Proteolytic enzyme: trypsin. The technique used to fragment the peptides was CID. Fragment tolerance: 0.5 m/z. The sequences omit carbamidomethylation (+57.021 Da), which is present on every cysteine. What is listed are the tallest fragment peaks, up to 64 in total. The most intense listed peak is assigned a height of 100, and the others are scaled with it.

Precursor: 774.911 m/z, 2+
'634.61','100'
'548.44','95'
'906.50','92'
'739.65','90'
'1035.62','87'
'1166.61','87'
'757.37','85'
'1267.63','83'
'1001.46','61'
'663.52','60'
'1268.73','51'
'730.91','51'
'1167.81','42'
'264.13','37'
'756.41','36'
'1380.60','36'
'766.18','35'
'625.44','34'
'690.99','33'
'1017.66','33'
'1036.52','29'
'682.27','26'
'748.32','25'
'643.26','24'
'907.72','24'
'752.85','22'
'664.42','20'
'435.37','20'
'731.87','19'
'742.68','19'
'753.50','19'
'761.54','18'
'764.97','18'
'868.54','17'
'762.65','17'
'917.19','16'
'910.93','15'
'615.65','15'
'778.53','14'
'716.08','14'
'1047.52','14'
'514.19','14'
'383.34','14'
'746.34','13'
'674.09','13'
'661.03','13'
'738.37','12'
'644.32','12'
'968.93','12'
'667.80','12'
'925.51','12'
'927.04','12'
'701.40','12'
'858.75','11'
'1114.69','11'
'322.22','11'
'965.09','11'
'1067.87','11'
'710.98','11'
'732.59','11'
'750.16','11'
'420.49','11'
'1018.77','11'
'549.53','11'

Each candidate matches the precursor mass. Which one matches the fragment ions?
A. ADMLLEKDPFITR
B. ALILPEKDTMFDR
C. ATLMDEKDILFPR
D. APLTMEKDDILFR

Best fit: D
Count the b and y ions that match: 3 for A, 2 for B, 3 for C and 18 for D.

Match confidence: 0.99
Annotated peaks: y(10)^2+ (634.61), y(4) (548.44), y(7) (906.50), y(12)^2+ (739.65), y(8) (1035.62), y(9) (1166.61), y(10) (1267.63), b(9) (1001.46), y(5) (663.52), y(10) M+1 (1268.73), y(9) M+1 (1167.81), b(3)-H2O (264.13), y(11) (1380.60), precursor-H2O^2+ (766.18), y(11)^2+ (690.99), y(8) M+1 (1036.52), b(6) (643.26), y(5) M+1 (664.42), y(3) (435.37), y(6) (778.53), b(5) (514.19), b(4) (383.34), b(6) M+1 (644.32), b(10) (1114.69), y(2) (322.22), y(4) M+1 (549.53)